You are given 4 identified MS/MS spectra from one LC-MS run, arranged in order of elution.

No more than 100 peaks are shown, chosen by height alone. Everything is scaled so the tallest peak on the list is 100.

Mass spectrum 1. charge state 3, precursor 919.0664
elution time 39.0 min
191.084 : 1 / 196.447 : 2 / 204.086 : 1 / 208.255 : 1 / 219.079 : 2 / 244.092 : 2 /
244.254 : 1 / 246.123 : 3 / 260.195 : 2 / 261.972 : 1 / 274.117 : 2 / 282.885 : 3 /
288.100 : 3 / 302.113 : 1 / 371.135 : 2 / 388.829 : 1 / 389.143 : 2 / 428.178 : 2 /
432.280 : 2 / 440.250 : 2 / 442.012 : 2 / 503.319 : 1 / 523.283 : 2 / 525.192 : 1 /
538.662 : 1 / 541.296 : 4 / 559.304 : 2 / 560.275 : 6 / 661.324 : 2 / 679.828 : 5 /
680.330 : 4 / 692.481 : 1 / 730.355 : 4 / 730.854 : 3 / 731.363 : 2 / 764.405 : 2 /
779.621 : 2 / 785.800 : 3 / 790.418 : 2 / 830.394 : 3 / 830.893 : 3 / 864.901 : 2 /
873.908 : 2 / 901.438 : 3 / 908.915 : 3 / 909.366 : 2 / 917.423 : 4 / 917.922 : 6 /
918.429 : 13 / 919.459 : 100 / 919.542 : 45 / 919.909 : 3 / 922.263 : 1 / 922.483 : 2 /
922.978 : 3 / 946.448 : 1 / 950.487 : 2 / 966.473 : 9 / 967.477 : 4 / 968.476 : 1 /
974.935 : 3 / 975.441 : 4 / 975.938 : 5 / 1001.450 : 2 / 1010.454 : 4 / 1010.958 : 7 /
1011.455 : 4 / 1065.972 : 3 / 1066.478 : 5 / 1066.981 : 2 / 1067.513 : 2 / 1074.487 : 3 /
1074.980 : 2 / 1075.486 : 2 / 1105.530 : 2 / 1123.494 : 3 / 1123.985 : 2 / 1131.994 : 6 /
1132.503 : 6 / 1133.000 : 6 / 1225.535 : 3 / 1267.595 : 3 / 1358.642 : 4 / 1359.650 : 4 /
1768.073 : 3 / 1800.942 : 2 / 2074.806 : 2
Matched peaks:
mz,ion
560.275,y5
661.324,y6
966.473,y9
1067.513,y10
1358.642,y13
679.828,y13^2
730.355,y14^2
830.394,y16^2
873.908,y17^2
917.423,y18^2
974.935,y19^2
1010.454,y20^2
1074.487,y21^2
1131.994,y22^2
219.079,b2
864.901,y17-H2O^2
908.915,y18-NH3^2
1001.450,y20-H2O^2
1065.972,y21-NH3^2
1123.494,y22-NH3^2
288.100,b3-H2O
191.084,a2
244.092,DQ internal
246.123,SW-CO internal
274.117,SW internal
302.113,WD internal
371.135,SWD-H2O internal
389.143,SWD internal
680.330,y13^2 13C
730.854,y14^2 13C
830.893,y16^2 13C
917.922,y18^2 13C
967.477,y9 13C
968.476,y9 13C2
975.441,y19^2 13C
975.938,y19^2 13C2
1010.958,y20^2 13C
1011.455,y20^2 13C2
1066.478,y21-NH3^2 13C
1066.981,y21-NH3^2 13C2
1074.980,y21^2 13C
1075.486,y21^2 13C2
1132.503,y22^2 13C
1133.000,y22^2 13C2
1359.650,y13 13C
Candidate: MSSWDQADSSAETPGHTPAHTPSNSR as its M+1 isotope
Confidence: 0.99
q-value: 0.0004 | Neutral mass: 2754.177 Da (M+1 peak)

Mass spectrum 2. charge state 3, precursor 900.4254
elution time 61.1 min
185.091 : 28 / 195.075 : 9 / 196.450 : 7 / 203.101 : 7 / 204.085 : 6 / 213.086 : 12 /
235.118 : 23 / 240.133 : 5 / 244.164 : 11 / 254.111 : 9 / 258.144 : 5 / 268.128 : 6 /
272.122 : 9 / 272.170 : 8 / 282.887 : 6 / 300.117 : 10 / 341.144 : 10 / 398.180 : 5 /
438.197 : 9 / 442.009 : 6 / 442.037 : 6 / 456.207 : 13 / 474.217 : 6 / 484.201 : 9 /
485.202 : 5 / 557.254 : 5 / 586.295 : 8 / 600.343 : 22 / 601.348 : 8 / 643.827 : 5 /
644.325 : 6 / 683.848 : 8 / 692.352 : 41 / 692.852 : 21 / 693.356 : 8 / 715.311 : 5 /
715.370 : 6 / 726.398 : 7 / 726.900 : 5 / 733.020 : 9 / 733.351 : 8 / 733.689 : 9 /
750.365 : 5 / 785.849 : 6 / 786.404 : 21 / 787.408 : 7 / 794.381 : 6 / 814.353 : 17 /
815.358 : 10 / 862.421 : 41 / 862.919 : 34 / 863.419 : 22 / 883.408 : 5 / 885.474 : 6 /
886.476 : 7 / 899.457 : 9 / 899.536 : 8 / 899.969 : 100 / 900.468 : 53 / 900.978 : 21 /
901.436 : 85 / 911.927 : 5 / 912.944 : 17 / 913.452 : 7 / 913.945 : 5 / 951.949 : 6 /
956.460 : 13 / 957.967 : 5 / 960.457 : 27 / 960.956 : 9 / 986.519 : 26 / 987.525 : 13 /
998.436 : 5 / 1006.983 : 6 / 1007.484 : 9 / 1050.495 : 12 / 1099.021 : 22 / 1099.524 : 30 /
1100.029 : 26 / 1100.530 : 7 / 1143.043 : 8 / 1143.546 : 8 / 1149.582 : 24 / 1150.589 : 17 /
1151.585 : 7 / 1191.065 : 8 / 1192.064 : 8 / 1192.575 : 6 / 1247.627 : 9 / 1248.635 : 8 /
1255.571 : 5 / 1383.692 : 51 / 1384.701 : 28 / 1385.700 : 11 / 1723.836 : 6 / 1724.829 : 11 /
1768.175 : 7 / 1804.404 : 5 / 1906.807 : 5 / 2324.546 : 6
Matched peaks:
mz,ion
272.170,y2
600.343,y6
715.370,y7
786.404,y8
885.474,y9
986.519,y10
1149.582,y11
643.827,y12^2
1383.692,y13
692.352,y13^2
1723.836,y16
862.421,y16^2
912.944,y17^2
956.460,y18^2
1006.983,y19^2
1050.495,y20^2
1099.021,y21^2
1191.065,y23^2
794.381,y23^3
213.086,b2-H2O
300.117,b3-H2O
484.201,b5-H2O
203.101,a2
185.091,SP internal
235.118,PH internal
254.111,SPS-H2O internal
272.122,SPS internal
341.144,PQD internal
398.180,PHY internal
438.197,PQDP internal
474.217,PSTST internal
557.254,PSPSTS internal
485.202,b5-H2O 13C
601.348,y6 13C
644.325,y12^2 13C
692.852,y13^2 13C
693.356,y13^2 13C2
787.408,y8 13C
862.919,y16^2 13C
863.419,y16^2 13C2
886.476,y9 13C
913.452,y17^2 13C
987.525,y10 13C
1007.484,y19^2 13C
1099.524,y21^2 13C
1100.029,y21^2 13C2
1100.530,y21^2 13C3
1150.589,y11 13C
1151.585,y11 13C2
1384.701,y13 13C
1385.700,y13 13C2
1724.829,y16 13C
Candidate: ETSPSPSTSTPQDPHYTVADGGTLPR as its M+1 isotope
Confidence: 0.99
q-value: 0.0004 | Neutral mass: 2698.254 Da (M+1 peak)

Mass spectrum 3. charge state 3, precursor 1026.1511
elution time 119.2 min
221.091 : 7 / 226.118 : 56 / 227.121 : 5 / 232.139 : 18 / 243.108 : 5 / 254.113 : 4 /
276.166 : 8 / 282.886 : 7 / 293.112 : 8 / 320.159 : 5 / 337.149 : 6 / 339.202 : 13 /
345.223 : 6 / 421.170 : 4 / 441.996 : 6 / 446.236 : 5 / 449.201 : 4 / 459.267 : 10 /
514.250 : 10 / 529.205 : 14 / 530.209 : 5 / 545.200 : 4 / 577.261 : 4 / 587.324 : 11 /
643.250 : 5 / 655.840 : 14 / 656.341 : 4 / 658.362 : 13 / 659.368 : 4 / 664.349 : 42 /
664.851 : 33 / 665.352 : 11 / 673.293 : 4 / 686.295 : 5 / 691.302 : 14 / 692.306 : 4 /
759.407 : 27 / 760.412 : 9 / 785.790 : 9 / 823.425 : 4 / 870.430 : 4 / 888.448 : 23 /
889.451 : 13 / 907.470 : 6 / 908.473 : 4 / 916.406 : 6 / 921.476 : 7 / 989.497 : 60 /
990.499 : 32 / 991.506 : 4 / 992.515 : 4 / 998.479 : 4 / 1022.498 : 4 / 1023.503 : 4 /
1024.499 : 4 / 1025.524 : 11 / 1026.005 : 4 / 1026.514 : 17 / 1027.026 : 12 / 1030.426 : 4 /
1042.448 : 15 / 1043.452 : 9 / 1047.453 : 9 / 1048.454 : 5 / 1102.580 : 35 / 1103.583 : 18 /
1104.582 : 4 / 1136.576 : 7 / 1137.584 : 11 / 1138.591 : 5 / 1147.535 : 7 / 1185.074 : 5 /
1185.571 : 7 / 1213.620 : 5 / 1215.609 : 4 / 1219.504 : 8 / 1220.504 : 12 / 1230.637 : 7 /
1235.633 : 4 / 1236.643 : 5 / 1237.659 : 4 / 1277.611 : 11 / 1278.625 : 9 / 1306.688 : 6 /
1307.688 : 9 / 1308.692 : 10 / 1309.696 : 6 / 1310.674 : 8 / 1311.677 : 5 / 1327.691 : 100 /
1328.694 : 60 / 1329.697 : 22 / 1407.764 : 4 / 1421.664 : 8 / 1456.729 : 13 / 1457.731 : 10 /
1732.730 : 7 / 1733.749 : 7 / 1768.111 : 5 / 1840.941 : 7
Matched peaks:
mz,ion
232.139,y2
345.223,y3
459.267,y4
587.324,y5
658.362,y6
759.407,y7
888.448,y8
989.497,y9
1102.580,y10
1230.637,y11
1327.691,y12
664.349,y12^2
1456.729,y13
320.159,b3
449.201,b4
577.261,b5
691.302,b6
916.406,b8
1047.453,b9
1219.504,b11
1213.620,y11-NH3
1310.674,y12-NH3
655.840,y12-NH3^2
673.293,b6-H2O
1030.426,b9-NH3
226.118,PQ internal
243.108,QN internal
293.112,YE internal
339.202,PQI internal
421.170,YEQ internal
529.205,PQMGD internal
227.121,PQ internal 13C
530.209,PQMGD internal 13C
656.341,y12-NH3^2 13C
659.368,y6 13C
664.851,y12^2 13C
665.352,y12^2 13C2
692.306,b6 13C
760.412,y7 13C
889.451,y8 13C
990.499,y9 13C
991.506,y9 13C2
992.515,y9 13C3
1048.454,b9 13C
1103.583,y10 13C
1104.582,y10 13C2
1220.504,b11 13C
1311.677,y12-NH3 13C
1328.694,y12 13C
1329.697,y12 13C2
1457.731,y13 13C
Candidate: GVYEQNPQMGDP(+15.99)SSLEPQITETAQNIGR as its M+1 isotope
Confidence: 0.98
Neutral mass: 3075.431 Da (M+1 peak)

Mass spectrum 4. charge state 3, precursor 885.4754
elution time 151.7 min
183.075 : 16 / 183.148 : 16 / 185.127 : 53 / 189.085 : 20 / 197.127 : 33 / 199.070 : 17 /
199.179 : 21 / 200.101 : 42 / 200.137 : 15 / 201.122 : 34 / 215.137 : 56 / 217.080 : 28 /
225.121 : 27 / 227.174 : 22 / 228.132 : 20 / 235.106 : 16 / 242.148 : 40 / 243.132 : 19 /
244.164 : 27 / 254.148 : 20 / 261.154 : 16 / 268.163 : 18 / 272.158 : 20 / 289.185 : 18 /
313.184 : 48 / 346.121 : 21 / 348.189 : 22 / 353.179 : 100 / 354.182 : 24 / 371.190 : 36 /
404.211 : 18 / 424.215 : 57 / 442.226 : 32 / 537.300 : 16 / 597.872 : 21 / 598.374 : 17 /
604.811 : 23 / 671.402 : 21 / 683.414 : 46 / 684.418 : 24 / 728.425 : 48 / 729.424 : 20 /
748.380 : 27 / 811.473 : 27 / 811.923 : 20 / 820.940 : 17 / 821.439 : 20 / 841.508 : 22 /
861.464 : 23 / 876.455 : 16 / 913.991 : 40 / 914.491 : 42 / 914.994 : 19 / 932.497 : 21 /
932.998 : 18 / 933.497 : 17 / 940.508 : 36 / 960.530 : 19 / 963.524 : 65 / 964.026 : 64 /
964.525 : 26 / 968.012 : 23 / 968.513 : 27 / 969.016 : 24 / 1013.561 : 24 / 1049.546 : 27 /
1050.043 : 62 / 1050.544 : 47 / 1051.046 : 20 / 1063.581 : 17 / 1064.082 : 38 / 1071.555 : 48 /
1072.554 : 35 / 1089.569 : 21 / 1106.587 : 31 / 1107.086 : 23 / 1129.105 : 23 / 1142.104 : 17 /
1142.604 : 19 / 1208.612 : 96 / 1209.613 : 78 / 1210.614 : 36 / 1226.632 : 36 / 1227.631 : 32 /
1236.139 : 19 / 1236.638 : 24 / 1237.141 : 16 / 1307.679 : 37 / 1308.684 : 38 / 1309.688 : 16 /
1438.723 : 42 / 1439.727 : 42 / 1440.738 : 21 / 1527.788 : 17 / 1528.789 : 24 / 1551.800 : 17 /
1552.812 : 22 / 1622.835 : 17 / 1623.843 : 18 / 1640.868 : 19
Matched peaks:
mz,ion
683.414,y6
811.473,y7
940.508,y8
1071.555,y9
1208.612,y10
604.811,y10^2
1307.679,y11
1438.723,y12
1551.800,y13
1622.835,y14
811.923,y14^2
932.497,y16^2
968.012,y17^2
1049.546,y18^2
243.132,b2
371.190,b3
442.226,b4
225.121,b2-H2O
353.179,b3-H2O
424.215,b4-H2O
537.300,b5-H2O
215.137,a2
313.184,LQA internal
348.189,ALY internal
354.182,b3-H2O 13C
684.418,y6 13C
932.998,y16^2 13C
933.497,y16^2 13C2
968.513,y17^2 13C
969.016,y17^2 13C2
1050.043,y18^2 13C
1050.544,y18^2 13C2
1051.046,y18^2 13C3
1072.554,y9 13C
1209.613,y10 13C
1210.614,y10 13C2
1308.684,y11 13C
1309.688,y11 13C2
1439.727,y12 13C
1440.738,y12 13C2
1552.812,y13 13C
1623.843,y14 13C
Candidate: ELQALYALQALMVHMEQPANLLR as its M+2 isotope
Confidence: 0.99
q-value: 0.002 | Neutral mass: 2653.404 Da (M+2 peak)

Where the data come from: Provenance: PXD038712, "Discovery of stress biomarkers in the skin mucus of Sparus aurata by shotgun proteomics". Sample source (organism): Sparus aurata. Protein digestion was performed with trypsin. Data were collected on Q Exactive.